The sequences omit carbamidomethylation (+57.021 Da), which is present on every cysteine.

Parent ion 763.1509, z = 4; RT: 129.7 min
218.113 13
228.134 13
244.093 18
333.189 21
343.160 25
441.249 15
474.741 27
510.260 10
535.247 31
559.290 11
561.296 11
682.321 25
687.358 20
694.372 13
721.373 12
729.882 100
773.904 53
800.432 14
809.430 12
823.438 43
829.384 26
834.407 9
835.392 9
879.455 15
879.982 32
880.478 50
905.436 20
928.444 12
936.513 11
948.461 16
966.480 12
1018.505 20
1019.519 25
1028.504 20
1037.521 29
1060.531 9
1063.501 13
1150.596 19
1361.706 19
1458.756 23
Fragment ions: 561.296 y5 | 834.407 y8 +ASD | 905.436 y9 +A | 1018.505 y10 +I | 559.290 y11^2 +V | 1361.706 y13 +PF | 1458.756 y14 +P | 729.882 y14^2 | 694.372 b7 | 879.455 b10 +GGA | 966.480 b11 +S | 1037.521 b12 +A | 1150.596 b13 +L | 721.373 y14-NH3^2 | 948.461 b11-H2O | 474.741 b11-H2O^2 | 1019.519 b12-H2O | 510.260 b12-H2O^2 | 228.134 VQ internal | 244.093 QD internal | 343.160 VQD internal | 441.249 VPPF internal
Sequence: IGAHAMLGGASALVQDVPPFVIAASDKN(deam)GNK
Reliability: 75%
Could also be: IGAHAMLGGASALVQDVPPFVIAASDKNGN(deam)K (15%)
The fragments leave the site open.
Species: Cupriavidus metallidurans; Observed mass: 3048.574 Da

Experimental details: Organism: Cupriavidus metallidurans CH34. Conditions of this sample: medium: Tris-buffered mineral salt medium with sodium gluconate. Proteins were subjected to digestion with trypsin. The measurements used Orbitrap Exploris 480 as the mass spectrometer and HCD for fragmentation.